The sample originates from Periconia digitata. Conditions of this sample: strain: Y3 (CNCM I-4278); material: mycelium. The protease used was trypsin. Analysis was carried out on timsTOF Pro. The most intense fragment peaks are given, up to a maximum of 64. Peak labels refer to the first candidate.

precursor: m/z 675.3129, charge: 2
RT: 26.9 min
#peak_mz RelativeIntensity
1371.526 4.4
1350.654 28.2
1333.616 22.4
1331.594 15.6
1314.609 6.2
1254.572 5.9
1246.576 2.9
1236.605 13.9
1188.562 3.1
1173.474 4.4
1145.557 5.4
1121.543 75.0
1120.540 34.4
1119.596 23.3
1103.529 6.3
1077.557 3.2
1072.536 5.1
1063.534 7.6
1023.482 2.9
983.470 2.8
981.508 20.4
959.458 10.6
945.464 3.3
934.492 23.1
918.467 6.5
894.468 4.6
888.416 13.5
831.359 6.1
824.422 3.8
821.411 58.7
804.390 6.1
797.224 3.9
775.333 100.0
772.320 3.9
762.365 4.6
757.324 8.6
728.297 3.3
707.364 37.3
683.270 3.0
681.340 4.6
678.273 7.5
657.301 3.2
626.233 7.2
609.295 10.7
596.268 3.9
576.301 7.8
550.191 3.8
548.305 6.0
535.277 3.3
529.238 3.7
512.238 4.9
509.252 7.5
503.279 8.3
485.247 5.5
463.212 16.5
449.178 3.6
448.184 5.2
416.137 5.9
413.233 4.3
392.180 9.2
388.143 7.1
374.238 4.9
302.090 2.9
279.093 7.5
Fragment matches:
| m/z | ion |
|---|---|
| 374.238 | y3 |
| 388.143 | a4 |
| 416.137 | b4 |
| 503.279 | y4 |
| 609.295 | y11-H2O++ |
| 626.233 | b6-NH3 |
| 707.364 | y6 |
| 772.320 | b7-H2O |
| 804.390 | y7-NH3 |
| 821.411 | y7 |
| 934.492 | y8 |
| 1063.534 | y9 |
| 1103.529 | y10-NH3 |
| 1120.540 | y10 |
Call: NDGELNFGELNK
P(correct): 99%
Mods: none
Formula: C57H88N16O22
Protein: Peptidase A1 domain-containing protein (PDIGIT_LOCUS11777, A0A9W4XUY8)
Protein positions: 245-256
Organism: Periconia digitata